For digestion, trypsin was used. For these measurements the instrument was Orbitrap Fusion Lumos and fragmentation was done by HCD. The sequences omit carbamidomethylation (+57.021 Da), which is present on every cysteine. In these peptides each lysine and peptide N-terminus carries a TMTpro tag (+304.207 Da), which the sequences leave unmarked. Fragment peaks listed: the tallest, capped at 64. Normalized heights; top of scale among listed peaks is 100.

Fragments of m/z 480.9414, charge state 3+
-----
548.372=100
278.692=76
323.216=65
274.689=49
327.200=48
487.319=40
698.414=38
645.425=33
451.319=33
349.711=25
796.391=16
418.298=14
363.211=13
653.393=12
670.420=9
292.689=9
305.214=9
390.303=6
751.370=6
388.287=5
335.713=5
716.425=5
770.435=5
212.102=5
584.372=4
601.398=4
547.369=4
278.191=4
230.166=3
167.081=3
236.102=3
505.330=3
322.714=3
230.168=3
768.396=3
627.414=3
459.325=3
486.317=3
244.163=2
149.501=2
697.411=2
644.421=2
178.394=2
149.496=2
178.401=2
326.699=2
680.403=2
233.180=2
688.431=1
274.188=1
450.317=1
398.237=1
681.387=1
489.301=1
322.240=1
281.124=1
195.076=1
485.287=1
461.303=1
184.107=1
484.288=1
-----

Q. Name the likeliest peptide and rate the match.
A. LS(+79.97)PNPPK 99%

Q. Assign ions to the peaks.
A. 184.107 int(PN-CO); 212.102 int(PN); 274.689 y2++; 305.214 tag ion; 323.216 y3++; 390.303 a1; 418.298 b1; 451.319 y1; 487.319 b2-H3PO4; 548.372 y2; 584.372 b3-H3PO4; 627.414 y3-H2O; 645.425 y3; 698.414 b4-H3PO4; 768.396 a4; 796.391 b4